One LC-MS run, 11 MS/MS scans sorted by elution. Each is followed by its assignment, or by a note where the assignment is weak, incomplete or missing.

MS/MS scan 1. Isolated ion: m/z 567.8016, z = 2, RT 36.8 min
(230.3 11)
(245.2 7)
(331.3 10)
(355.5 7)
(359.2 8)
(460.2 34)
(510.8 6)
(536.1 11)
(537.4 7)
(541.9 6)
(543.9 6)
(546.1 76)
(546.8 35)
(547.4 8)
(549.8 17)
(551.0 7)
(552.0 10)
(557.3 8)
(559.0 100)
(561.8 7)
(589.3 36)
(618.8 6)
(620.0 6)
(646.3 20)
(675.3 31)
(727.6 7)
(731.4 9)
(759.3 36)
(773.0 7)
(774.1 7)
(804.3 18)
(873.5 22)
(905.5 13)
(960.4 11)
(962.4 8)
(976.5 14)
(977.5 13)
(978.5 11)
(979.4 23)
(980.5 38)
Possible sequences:
- [TMT6plex]-TQ[Deamidated]EGINSR, 99%
Calculated monoisotopic mass: 1133.5880 Da
Share of listed intensity explained: 57%
Bonds covered: 7 of 7
Precursor neutral mass: 1133.589 Da
Peaks accounted for: precursor-18^2 at 559.0; y5 at 546.1; b3 at 589.3; b5 at 759.3; b2 at 460.2; y6 at 675.3; b6 at 873.5; b4 at 646.3; y7 at 804.3; b7 at 960.4; b1 at 331.3; a5 at 731.4; y3-17 at 359.2

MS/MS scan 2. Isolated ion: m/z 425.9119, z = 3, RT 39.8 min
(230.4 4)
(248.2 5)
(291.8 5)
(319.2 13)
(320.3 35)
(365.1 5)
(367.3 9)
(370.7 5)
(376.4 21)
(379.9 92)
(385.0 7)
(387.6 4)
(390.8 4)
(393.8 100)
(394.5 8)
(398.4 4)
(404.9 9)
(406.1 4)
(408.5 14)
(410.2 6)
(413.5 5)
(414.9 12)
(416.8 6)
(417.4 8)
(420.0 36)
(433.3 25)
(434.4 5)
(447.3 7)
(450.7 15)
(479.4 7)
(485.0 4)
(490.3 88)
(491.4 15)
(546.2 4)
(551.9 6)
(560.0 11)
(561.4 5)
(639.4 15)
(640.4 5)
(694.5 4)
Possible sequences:
- [TMT6plex]-HTGGGFGGK[TMT6plex], 99%
Calculated monoisotopic mass: 1274.7137 Da
Share of listed intensity explained: 63%
Bonds covered: 7 of 8
Precursor neutral mass: 1274.714 Da
Peaks accounted for: b6^2 at 393.8; y3 at 490.3; precursor-18^3 at 420.0; b5^2 at 320.3; y2 at 433.3; y6^2 or y1 at 376.4; y3+i at 491.4; b8^2 at 450.7; b5 at 639.4; y4^2 at 319.2; y7^2 at 404.9; b1 at 367.3; b5+i at 640.4; b4^2 at 291.8; y2+i at 434.4; y5 at 694.5

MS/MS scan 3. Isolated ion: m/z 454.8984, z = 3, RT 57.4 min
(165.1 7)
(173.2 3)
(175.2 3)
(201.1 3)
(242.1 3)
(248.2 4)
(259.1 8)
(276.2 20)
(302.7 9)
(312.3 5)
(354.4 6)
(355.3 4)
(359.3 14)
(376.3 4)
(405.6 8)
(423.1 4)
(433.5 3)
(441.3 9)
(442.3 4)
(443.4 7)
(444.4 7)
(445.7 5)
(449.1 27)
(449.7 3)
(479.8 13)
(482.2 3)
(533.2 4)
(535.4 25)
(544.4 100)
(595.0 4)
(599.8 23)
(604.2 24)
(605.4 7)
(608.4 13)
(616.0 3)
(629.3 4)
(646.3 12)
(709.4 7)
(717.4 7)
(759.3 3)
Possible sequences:
- FQEAGIIYEHR, 99%
Calculated monoisotopic mass: 1361.6728 Da
Share of listed intensity explained: 74%
Bonds covered: 9 of 10
Precursor neutral mass: 1361.673 Da
Peaks accounted for: y9^2 at 544.4; precursor-18^3 at 449.1; y9-18^2 at 535.4; y4 at 604.2; b2 at 276.2; y5^2 at 359.3; y10^2 at 608.4; y8^2 at 479.8; b6 at 646.3; y3 at 441.3; y4^2 at 302.7; b2-17 at 259.1; y4+i at 605.4; y5 at 717.4; y2 at 312.3; b10^2 at 595.0; b6-17 at 629.3; b5 at 533.2; a2 at 248.2; y1 at 175.2

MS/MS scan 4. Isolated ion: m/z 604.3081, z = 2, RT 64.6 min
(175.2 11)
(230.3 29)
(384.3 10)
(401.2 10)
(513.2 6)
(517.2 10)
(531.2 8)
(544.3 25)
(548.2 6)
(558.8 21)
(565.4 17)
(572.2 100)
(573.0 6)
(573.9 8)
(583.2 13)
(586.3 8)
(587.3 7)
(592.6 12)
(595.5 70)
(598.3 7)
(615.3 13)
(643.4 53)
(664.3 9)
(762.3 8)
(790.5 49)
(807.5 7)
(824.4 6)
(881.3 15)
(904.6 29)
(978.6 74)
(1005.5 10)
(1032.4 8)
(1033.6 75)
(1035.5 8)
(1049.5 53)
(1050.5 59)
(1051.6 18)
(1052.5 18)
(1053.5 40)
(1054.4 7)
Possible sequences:
- [TMT6plex]-PGC[Carbamidomethyl]VFNER, 99%
Calculated monoisotopic mass: 1206.6018 Da
Share of listed intensity explained: 44%
Bonds covered: 7 of 7
Precursor neutral mass: 1206.602 Da
Peaks accounted for: b7 at 1033.6; precursor-18^2 at 595.5; b4 at 643.4; b5 at 790.5; b6 at 904.6; b3 at 544.3; y4 at 565.4; y7 at 881.3; a4 at 615.3; y1 at 175.2; b2 at 384.3; y3-17 at 401.2; a7 at 1005.5; y5 at 664.3; y6-17 at 807.5; y4-17 at 548.2; y6 at 824.4

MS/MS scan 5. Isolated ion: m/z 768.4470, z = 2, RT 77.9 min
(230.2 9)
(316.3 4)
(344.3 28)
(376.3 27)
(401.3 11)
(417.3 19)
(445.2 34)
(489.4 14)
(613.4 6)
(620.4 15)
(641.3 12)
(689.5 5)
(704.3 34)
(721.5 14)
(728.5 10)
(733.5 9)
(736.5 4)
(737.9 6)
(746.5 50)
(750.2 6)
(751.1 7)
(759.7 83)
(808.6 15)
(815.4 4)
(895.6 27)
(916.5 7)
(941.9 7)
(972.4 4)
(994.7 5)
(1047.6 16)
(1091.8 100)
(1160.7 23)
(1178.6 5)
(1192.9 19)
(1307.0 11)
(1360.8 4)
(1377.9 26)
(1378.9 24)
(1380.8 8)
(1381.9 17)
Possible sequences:
- [TMT6plex]-NTPVSSTMIK[TMT6plex], 99%
Calculated monoisotopic mass: 1534.8795 Da
Share of listed intensity explained: 66%
Bonds covered: 9 of 9
Precursor neutral mass: 1534.879 Da
Peaks accounted for: y8 at 1091.8; precursor-18^2 at 759.7; b2 at 445.2; b1 at 344.3; y6 at 895.6; y1 at 376.3; b9 at 1160.7; a2 at 417.3; y9 at 1192.9; b8 at 1047.6; y3 at 620.4; y5 at 808.6; y4 at 721.5; y2 at 489.4; b4 at 641.3; b5 at 728.5; b7 at 916.5; a4 at 613.4; y7 at 994.7; a1 at 316.3; b6 at 815.4

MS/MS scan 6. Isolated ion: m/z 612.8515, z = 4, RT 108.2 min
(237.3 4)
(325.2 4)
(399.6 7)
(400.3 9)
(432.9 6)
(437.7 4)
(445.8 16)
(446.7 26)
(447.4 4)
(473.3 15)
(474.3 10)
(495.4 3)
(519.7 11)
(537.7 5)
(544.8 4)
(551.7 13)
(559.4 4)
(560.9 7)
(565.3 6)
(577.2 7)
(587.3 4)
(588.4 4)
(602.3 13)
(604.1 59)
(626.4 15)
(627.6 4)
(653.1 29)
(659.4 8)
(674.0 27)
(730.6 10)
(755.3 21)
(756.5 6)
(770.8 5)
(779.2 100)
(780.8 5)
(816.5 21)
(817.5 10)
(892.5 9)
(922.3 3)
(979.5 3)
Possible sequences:
- [TMT6plex]-VAPEEHPILLTEAPLNPK[TMT6plex] with a sodium ion in place of a proton (+21.982 Da); the site is not settled, 90%
Precursor neutral mass: 2447.377 Da
Peaks accounted for: y12^2 at 779.2; y10^2 at 674.0; b6^2 at 446.7; b5 at 755.3; b4 at 626.4; y2 at 473.3; y11^2 at 730.6; b6 at 892.5; b2 at 400.3; y8^2 at 560.9; b5+i at 756.5; y3 at 587.3; y2^2 at 237.3; b7^2 at 495.4

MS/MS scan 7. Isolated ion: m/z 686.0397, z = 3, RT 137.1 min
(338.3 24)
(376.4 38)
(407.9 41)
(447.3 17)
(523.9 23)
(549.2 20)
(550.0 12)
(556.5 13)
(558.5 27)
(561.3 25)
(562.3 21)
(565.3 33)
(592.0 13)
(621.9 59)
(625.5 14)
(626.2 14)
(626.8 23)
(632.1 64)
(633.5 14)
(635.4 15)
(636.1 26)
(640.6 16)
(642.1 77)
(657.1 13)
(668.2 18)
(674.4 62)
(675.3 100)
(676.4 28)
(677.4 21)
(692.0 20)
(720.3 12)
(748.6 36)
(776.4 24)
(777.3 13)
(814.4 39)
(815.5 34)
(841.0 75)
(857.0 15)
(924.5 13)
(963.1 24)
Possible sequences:
- [TMT6plex]-LSGLDVMTSFTPSK[TMT6plex]D, 55%
Precursor neutral mass: 2055.097 Da
Peaks accounted for: y4 at 675.3; b10-18^2 at 632.1; y9^2 at 621.9; b6 or y13^2 at 814.4; y4+i at 676.4; b9-18^2 at 558.5; y3-17 at 561.3; y4^2 at 338.3; y5 at 776.4; b8^2 at 523.9; y5+i at 777.3; y8^2 at 556.5

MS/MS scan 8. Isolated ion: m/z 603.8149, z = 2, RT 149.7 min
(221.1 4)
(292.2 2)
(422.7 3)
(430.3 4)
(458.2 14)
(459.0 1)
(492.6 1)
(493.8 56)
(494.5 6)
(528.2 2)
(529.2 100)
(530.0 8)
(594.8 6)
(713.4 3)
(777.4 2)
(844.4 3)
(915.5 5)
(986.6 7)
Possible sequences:
- [TMT6plex]-SIPWMAAAM, 90%
Calculated monoisotopic mass: 1205.6140 Da
Share of listed intensity explained: 16%
Bonds covered: 5 of 8
Precursor neutral mass: 1205.615 Da
Peaks accounted for: b7 at 986.6; precursor-18^2 at 594.8; b6 at 915.5; y2 at 221.1; b2 at 430.3; b4 at 713.4; b5 at 844.4; y7 at 777.4; y3 at 292.2

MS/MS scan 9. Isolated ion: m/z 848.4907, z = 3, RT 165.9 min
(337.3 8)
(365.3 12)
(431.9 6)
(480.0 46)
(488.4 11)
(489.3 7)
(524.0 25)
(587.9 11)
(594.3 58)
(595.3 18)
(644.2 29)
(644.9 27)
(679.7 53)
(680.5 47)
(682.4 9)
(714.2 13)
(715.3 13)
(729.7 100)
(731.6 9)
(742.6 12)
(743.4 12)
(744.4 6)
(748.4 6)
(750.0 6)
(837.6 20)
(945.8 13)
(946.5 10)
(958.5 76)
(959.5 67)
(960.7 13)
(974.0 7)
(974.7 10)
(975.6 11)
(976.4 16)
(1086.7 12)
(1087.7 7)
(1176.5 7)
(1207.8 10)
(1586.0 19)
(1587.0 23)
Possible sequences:
- [TMT6plex]-YVQELLAQLAVQPPGLPPPGAR, 60%
Precursor neutral mass: 2542.450 Da
Peaks accounted for: b11^2 at 729.7; y10 at 958.5; y6 at 594.3; y10^2 at 480.0; b7^2 at 524.0; b12+i at 1587.0; b12 at 1586.0; y6+i at 595.3; a1 at 365.3; y11 at 1086.7; b8^2 at 587.9; b6^2 at 488.4; b6 or b16^2 at 975.6; b21-18^2 at 1176.5; y11+i at 1087.7

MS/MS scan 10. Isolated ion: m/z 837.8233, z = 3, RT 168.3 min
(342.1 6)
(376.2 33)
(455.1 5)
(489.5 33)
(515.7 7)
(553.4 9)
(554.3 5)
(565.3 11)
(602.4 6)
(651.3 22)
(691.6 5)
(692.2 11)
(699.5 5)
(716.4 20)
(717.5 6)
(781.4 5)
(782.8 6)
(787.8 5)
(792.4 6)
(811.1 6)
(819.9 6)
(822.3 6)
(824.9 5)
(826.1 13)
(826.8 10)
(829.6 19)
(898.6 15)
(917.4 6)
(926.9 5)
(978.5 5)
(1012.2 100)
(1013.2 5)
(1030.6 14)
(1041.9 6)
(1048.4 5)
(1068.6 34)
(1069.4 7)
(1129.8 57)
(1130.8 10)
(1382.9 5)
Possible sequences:
- [TMT6plex]-PIM[Oxidation]ESGGLVPDELVINLLK[TMT6plex], 99%
Calculated monoisotopic mass: 2510.4435 Da
Share of listed intensity explained: 73%
Bonds covered: 10 of 18
Precursor neutral mass: 2510.448 Da
Peaks accounted for: b17^2 at 1012.2; b9 at 1129.8; b18^2 at 1068.6; y1 at 376.2; y2 at 489.5; y4 or b4 at 716.4; y5 at 829.6; y15^2 or b15^2 at 898.6; b8 at 1030.6; b9^2 at 565.3; y10^2 at 692.2; b9+i at 1130.8; y13^2 at 826.8; b13^2 at 792.4; y3 at 602.4; b7 at 917.4; y7 at 1041.9; y10 at 1382.9

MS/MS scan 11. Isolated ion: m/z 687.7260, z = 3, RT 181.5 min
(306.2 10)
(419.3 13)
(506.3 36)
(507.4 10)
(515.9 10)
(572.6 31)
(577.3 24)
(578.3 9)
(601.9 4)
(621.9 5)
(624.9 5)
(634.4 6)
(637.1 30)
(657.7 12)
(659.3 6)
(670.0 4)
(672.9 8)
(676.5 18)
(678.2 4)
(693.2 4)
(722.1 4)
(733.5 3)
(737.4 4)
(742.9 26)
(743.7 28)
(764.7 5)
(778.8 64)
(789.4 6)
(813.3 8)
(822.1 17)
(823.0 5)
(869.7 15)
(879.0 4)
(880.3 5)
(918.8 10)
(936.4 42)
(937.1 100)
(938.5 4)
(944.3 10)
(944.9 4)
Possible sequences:
- K[TMT6plex]FEPLDALEVLASLMR, 95%
Calculated monoisotopic mass: 2060.1543 Da
Share of listed intensity explained: 52%
Bonds covered: 9 of 15
Precursor neutral mass: 2060.156 Da
Peaks accounted for: b12^2 or y14^2 at 778.8; y4 at 506.3; b8^2 at 572.6; b9^2 at 637.1; b11^2 at 742.9; y5 at 577.3; b13^2 at 822.1; b14-18^2 at 869.7; y3 at 419.3; b15^2 at 944.3; y4+i at 507.4; y2 at 306.2; b7^2 at 515.9; y5+i at 578.3; y7 at 789.4; b3 at 634.4

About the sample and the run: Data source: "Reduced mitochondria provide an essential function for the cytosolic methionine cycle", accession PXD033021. The biological material was derived from Paratrimastix pyriformis. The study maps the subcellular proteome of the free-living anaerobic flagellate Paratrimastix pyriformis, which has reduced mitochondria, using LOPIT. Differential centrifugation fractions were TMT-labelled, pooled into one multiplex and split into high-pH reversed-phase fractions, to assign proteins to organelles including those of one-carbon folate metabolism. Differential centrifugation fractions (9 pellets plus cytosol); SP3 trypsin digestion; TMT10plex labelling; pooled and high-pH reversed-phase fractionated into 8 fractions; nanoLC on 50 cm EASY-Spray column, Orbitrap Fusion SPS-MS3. The sample: material: cells; tmt channels: differential centrifugation subcellular fractions (LOPIT). The proteins had been digested by trypsin. Note that the data were acquired on Orbitrap Fusion with CID fragmentation. The fragment scans are low resolution (about ±0.5 m/z).